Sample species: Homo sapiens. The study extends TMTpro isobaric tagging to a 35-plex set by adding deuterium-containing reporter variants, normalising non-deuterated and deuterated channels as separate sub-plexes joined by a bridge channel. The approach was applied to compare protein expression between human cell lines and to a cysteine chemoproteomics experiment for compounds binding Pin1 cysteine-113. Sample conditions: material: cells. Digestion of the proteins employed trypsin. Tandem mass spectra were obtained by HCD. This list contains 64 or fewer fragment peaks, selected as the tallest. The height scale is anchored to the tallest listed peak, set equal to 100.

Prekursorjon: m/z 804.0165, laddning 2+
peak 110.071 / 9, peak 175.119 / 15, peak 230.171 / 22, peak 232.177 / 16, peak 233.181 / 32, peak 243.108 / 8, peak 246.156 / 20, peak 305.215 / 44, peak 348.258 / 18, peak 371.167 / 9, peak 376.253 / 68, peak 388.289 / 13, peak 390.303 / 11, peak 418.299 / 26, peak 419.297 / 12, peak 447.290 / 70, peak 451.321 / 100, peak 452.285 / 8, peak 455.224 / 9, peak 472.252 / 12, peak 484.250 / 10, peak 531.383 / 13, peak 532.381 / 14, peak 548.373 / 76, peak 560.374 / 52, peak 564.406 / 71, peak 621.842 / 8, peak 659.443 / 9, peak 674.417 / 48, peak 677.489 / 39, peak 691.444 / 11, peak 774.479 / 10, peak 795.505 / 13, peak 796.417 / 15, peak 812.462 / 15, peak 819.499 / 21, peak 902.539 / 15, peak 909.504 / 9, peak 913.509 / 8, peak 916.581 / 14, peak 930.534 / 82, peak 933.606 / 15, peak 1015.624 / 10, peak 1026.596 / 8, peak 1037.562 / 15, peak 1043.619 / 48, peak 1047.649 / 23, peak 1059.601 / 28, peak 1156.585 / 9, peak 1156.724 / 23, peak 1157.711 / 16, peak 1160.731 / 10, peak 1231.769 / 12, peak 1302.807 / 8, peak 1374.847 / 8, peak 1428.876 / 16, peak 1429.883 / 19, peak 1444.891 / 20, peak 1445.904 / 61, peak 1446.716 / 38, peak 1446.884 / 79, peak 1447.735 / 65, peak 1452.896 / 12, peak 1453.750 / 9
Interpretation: (tmtpro)-AALNQQILK(tmtpro)
Confidence in the match: high
Calculated mass: 1606.0063 Da; Error: +7.5 ppm; Source protein: Rhophilin-2 (RHPN2, Q8IUC4); Organism: Homo sapiens; Stretches of unproven order: none
What each peak is: int NQ at 243.11 | cleaved tag at 305.22 | a1 at 348.26 | int NQQ at 371.17 | b1 at 376.25 | a2 at 419.30 | b2 at 447.29 | y1 at 451.32 | int LNQQ at 484.25 | a3 at 532.38 | b3 at 560.37 | y2 at 564.41 | b4 at 674.42 | y3 at 677.49 | precursor-NH3²⁺ at 795.51 | a6 at 902.54 | b6-NH3 at 913.51 | y5-NH3 at 916.58 | b6 at 930.53 | y5 at 933.61 | a7 at 1015.62 | b7-NH3 at 1026.60 | b7 at 1043.62 | y6 at 1047.65 | y7 at 1160.73 | y8 at 1231.77